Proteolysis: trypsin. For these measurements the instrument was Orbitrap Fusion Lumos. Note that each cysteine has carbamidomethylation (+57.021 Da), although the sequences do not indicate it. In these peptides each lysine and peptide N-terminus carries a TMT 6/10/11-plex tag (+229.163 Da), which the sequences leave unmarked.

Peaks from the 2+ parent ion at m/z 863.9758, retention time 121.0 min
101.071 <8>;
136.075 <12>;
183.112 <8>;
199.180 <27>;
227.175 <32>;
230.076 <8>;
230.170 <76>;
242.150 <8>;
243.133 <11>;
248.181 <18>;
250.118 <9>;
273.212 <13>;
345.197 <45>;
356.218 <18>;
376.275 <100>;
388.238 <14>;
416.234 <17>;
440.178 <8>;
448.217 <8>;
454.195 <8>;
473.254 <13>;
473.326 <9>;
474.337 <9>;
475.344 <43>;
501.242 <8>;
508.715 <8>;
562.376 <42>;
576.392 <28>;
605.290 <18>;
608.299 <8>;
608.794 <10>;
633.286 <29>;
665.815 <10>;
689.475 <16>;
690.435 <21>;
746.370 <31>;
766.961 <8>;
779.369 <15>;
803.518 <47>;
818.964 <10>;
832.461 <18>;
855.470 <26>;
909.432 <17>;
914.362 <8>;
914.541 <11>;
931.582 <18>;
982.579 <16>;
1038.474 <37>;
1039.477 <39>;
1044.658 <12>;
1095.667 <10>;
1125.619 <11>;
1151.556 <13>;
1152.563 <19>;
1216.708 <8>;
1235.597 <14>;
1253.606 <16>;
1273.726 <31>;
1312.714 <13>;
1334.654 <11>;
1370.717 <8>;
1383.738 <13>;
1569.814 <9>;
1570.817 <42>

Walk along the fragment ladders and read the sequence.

Precursor: m/z 863.9758; charge: 2+; neutral mass: 1725.937 Da.

y ions, from the C-terminus, starting at water plus a proton (19.018):
y1 376.275: +357.257 = K(+229.16)
y2 475.344: +99.069 = V
y3 576.392: +101.048 = T
y4 689.475: +113.083 = L/I
Last y ion to MH+: 1037.47 = residues left unassigned

Stepping through the b ions from the N-terminus, beginning from a proton (1.007):
b1 345.197: +344.190 = D with the terminal +229.16
b2 416.234: +71.037 = A
b3 473.254: +57.020 = G
b4 633.286: +160.032 = C(+57.02)
b5 746.370: +113.084 = L/I
b6 909.432: +163.062 = Y
b7 1038.474: +129.042 = E
b8 1151.556: +113.082 = L/I
MH+ less water exceeds the last b ion by 557.38, corresponding to residues left unassigned

Assigned peptide DAGCLYELTVK, theoretical mass 1725.938 Da. The masses do not tell L from I, so that choice is not read from the ladders.

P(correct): 0.99
Marked peaks: imm(Y) at 136.075 | intact tag at 230.170 | b1 at 345.197 | y1 at 376.275 | a2 at 388.238 | b2 at 416.234 | b3 at 473.254 | y2 at 475.344 | y3 at 576.392 | a4 at 605.290 | b4 at 633.286 | y4 at 689.475 | b5 at 746.370 | p-NH3++ at 855.470 | b6 at 909.432 | b7 at 1038.474 | b7 isotope at 1039.477 | b8 at 1151.556 | b8 isotope at 1152.563